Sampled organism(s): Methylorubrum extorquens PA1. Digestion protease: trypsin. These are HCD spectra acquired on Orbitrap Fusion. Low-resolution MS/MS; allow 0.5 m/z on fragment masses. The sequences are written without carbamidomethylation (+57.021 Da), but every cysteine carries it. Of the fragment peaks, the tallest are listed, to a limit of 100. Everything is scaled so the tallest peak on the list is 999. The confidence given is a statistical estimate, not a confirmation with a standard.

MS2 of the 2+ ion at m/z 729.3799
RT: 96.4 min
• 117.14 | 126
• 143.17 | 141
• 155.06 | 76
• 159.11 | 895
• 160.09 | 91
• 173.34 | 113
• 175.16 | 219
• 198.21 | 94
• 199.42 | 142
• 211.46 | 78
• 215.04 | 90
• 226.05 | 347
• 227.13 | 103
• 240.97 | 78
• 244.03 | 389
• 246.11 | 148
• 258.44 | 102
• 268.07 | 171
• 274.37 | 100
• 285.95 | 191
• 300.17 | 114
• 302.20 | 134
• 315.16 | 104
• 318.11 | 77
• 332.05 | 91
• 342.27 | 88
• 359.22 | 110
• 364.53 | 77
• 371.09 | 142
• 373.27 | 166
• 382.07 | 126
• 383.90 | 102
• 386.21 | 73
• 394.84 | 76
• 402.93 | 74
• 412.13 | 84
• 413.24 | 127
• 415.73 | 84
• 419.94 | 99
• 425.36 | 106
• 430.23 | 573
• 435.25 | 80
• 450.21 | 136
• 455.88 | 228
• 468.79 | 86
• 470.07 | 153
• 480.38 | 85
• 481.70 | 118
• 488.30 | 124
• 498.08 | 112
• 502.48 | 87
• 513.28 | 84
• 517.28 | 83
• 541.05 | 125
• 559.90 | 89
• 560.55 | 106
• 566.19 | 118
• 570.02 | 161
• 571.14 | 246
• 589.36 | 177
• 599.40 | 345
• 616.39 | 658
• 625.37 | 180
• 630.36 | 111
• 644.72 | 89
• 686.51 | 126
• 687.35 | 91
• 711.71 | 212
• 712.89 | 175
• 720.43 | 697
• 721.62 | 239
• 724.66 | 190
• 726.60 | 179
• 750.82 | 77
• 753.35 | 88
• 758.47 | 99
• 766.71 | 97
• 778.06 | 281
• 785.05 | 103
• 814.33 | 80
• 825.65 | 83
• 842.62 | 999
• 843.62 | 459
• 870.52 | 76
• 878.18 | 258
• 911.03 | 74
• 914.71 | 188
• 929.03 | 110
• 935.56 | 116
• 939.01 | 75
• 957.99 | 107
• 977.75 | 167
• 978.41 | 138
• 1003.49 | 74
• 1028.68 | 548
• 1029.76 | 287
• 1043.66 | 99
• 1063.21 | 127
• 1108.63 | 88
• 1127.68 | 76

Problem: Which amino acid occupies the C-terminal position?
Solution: R = arginine.

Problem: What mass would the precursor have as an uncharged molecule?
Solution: 1456.745 Da = 2 × (m/z − 1.00728).

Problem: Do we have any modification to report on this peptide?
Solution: Negative.

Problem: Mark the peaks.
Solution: y1 +R (175.16), y2 +A (246.11), y3 +L (359.22), y4 +E (488.30), y5 +Q (616.39), y7 +II (842.62), y8 +W (1028.68), b2 +QD (244.03), b3 +W (430.23), y3-NH3 (342.27), b2-H2O (226.05), b3-H2O (412.13), b3-NH3 (413.24), p-H2O++ (720.43), imm. W (159.11), y7 isotope (843.62), y8 isotope (1029.76)

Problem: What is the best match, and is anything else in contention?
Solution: QDWWIIQELAR
Estimated confidence: 99%

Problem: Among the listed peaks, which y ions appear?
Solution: y1, y2, y3, y4, y5, y7 and y8.

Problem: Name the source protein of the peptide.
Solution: Tungsten-containing formate dehydrogenase alpha subunit (Q8KTI7), residues 773 to 783; number of other genes with the same peptide: 3.

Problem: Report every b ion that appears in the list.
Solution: b2 and b3.

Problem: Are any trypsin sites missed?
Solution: The peptide contains none.